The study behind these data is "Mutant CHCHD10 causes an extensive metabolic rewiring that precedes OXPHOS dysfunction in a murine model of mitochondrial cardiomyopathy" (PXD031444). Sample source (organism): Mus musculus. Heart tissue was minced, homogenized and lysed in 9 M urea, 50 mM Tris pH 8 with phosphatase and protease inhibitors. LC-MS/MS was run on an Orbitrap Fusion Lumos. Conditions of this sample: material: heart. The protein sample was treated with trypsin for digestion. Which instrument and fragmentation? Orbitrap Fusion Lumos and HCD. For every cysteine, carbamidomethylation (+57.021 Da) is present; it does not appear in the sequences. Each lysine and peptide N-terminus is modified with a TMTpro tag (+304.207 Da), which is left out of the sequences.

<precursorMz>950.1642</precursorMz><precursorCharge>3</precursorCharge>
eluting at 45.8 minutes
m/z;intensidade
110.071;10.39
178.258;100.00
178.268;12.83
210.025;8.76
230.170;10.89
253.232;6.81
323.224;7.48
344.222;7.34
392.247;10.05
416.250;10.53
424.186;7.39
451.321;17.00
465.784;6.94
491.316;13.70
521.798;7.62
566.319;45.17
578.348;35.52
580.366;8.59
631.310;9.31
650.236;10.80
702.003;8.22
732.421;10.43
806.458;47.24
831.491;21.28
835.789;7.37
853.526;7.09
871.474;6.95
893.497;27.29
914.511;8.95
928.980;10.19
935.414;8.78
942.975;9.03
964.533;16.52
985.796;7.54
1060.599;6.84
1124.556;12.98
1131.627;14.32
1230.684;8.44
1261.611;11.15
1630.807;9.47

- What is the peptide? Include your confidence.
  1) SVSPGVTQAVVEEHCASPEEK [99%]

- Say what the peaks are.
  110.071 -> imm. H, 392.247 -> b1, 451.321 -> y1, 491.316 -> b2, 578.348 -> b3, 580.366 -> y2, 631.310 -> y8^2+, 732.421 -> b5, 806.458 -> y4, 831.491 -> b6, 893.497 -> y5, 942.975 -> b15^2+, 964.533 -> y6, 1060.599 -> b8, 1124.556 -> y7, 1131.627 -> b9, 1230.684 -> b10, 1261.611 -> y8

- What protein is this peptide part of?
  Microtubule-associated protein 1B (Map1b, P14873), residues 1291 to 1311.